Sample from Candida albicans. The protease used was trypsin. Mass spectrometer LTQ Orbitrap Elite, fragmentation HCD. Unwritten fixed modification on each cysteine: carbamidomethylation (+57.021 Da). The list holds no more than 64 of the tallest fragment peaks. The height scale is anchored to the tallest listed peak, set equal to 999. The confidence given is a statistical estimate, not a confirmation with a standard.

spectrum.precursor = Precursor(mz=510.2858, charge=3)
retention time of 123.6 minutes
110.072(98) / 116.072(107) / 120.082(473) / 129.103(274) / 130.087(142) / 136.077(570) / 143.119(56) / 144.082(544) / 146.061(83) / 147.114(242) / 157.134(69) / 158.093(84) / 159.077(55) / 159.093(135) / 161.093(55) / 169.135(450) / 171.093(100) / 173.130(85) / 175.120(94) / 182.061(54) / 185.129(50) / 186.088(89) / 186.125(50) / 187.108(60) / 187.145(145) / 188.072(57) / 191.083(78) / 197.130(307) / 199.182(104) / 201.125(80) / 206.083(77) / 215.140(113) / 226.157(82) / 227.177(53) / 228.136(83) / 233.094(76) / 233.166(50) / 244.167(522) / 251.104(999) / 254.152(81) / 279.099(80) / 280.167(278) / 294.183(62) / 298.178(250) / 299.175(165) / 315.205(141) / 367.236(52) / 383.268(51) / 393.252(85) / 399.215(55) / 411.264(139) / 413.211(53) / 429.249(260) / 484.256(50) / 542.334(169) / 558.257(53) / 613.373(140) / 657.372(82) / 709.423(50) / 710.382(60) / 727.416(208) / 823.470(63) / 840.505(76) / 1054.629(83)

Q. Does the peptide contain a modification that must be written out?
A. No.

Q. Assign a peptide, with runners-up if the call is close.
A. DYPVTLLNAINAPK 0.99

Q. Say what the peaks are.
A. 129.103 = y1-18 | 130.087 = y1-17 | 136.077 = imm Y | 147.114 = y1 | 157.134 = int AI-28 | 158.093 = int NA-28 | 169.135 = int PV-28 | 173.130 = int VT-28 | 185.129 = int AI | 186.088 = int NA | 187.145 = int TL-28 | 197.130 = int PV | 199.182 = int LL-28 | 201.125 = int VT | 215.140 = int TL | 226.157 = y2-18 | 227.177 = int LL | 228.136 = int LN | 244.167 = y2 | 251.104 = a2 | 279.099 = b2 | 298.178 = y3-17 | 299.175 = int LNA | 315.205 = y3 | 411.264 = int PVTL | 429.249 = y4 | 542.334 = y5 | 558.257 = b5-18 | 613.373 = y6 | 710.382 = y7-17 | 727.416 = y7 | 823.470 = y8-17 | 840.505 = y8 | 1054.629 = y10